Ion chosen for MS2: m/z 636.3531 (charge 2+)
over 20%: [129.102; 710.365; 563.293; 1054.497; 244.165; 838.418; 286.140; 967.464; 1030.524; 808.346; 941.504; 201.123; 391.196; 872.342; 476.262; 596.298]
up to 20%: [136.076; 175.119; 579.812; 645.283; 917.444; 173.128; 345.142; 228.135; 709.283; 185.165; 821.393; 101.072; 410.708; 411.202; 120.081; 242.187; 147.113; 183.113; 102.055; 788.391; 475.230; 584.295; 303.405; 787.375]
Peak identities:
  101.072 imm(Q)
  102.055 imm(E)
  129.102 y1-H2O+
  147.113 y1+
  242.187 b2+
  244.165 y2+
  579.812 y9++
  788.391 y6+
  917.444 y7+
  1030.524 y8+
Best hit: IKLEC[Propionamide]EQIPK [0.70]
Observed mass: 1270.692 Da

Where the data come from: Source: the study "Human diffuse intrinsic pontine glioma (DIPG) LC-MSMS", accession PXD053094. Sampled organism(s): Homo sapiens. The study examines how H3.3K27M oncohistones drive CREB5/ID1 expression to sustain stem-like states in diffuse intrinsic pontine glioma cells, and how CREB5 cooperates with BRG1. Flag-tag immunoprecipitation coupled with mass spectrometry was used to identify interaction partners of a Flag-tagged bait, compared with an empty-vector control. Conditions of this sample: material: anti-Flag immunoprecipitate from whole-cell lysate; extract: Flag affinity pull-down, SDS-PAGE gel bands. The enzyme used for digestion was trypsin. The fragmentation method was HCD, and the measurements were made on Q Exactive HF.